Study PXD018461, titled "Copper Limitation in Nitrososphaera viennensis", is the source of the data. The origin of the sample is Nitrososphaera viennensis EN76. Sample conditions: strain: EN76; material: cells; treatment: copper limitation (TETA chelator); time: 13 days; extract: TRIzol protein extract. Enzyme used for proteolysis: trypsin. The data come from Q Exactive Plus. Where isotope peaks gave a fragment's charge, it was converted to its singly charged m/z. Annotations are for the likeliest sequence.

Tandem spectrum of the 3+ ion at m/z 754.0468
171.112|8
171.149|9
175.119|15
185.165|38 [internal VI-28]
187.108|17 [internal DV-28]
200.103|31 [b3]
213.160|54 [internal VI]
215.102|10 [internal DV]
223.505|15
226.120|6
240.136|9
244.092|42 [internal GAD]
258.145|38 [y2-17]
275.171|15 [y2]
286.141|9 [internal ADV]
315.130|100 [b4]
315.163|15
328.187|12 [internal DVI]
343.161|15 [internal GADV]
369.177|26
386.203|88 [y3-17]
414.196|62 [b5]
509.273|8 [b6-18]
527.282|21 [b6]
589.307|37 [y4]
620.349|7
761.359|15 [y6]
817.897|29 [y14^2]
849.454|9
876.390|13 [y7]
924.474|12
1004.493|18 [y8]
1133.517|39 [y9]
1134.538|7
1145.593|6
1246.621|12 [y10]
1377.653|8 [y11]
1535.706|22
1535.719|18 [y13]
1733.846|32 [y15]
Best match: AGADVIVVGTMIEKDGDWQQK
Posterior probability: 99%
Mods: none
Formula: C98H158N26O33S
Calculated mass: 2259.1205 Da
Bond coverage: 14 of 20
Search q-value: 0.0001
Protein match: Geranylgeranylglyceryl phosphate synthase (NVIE_020530, A0A060HLD8)
Order taken from the database: A1-A3, G9-T10, G16-D17, W18-Q19, Q20-K21